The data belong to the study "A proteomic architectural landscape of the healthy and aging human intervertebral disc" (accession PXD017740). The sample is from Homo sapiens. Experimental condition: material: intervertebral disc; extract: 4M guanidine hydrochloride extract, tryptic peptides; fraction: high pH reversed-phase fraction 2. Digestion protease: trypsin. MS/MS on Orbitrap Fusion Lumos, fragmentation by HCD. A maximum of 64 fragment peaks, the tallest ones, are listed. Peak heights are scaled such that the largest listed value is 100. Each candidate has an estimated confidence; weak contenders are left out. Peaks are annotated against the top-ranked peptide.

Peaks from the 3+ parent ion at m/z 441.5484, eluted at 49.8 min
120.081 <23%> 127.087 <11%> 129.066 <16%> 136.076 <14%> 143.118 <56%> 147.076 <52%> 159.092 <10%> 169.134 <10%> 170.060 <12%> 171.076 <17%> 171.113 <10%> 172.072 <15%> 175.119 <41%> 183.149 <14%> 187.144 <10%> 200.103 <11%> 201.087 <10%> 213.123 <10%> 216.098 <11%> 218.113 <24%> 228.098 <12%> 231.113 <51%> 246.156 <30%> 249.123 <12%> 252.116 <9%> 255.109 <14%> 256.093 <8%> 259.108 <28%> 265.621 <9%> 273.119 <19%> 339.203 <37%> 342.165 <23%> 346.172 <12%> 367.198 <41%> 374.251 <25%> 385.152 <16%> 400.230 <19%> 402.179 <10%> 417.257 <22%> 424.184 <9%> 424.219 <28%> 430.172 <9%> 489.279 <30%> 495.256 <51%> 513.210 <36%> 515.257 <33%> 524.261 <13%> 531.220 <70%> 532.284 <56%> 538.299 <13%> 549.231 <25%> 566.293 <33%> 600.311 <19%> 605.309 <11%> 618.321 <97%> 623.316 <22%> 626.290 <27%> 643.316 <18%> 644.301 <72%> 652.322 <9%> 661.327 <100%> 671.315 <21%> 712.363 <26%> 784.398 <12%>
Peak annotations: y1 at 175.119, y2 at 246.156, y3 at 417.257, y4 at 532.284, y5 at 661.327, y8^2+ at 495.256, b5 at 549.231, y3-NH3 at 400.230, y4-NH3 at 515.257, y5-H2O at 643.316, b2-H2O at 259.108, b4-H2O at 430.172, b5-H2O at 531.220, b6-H2O at 644.301, a2 at 249.123, int GNT-H2O at 255.109, int GNT at 273.119, Imm-F at 120.081
Candidates: {"EFGNTLEDK[Carbamyl]AR": "highly likely, 90%"}
Modified residues: carbamylation on K9; Molecular formula: C55H87N17O21; Monoisotopic mass: 1321.6262 Da; Error: -2.2 ppm; Cleavages seen: 7 of 10; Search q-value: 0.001; Precursor neutral mass: 1321.623 Da